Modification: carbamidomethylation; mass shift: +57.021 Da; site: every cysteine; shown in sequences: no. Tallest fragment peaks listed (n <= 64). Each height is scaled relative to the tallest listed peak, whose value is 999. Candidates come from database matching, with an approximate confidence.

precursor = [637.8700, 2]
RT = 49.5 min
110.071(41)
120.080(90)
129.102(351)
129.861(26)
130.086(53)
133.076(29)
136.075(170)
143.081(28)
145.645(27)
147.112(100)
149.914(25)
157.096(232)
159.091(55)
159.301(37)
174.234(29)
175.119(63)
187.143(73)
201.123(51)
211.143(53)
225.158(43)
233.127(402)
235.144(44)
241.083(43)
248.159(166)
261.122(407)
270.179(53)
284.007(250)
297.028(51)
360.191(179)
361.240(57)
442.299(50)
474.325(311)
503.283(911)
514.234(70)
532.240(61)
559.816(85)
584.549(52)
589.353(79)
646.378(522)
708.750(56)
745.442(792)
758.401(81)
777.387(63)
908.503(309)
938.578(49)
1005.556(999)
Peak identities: a2+ (129.10), y1-NH3+ (130.09), imm(Y) (136.08), y1+ (147.11), b2+ (157.10), internal-LP (211.14), internal-PY-CO (233.13), y2+ (248.16), internal-PY (261.12), b3+ (270.18), internal-PYV (360.19), y3+ (361.24), y4+ (474.33), y9++ (503.28), internal-PYVGN[+0.9840] (532.24), y5+ (589.35), y6+ (646.38), y7+ (745.44), y8+ (908.50), y9+ (1005.56)
Assignment: GVLPYVGN[+0.9840]LITK
Confidence: almost certain, 99%
Other candidates: nothing close
Cleavages seen: 10 of 11
Protein: E3 ubiquitin-protein ligase UBR4 (UBR4, Q5T4S7)

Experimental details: Origin (species): Homo sapiens. Digestion protease: trypsin. Acquired with HCD fragmentation.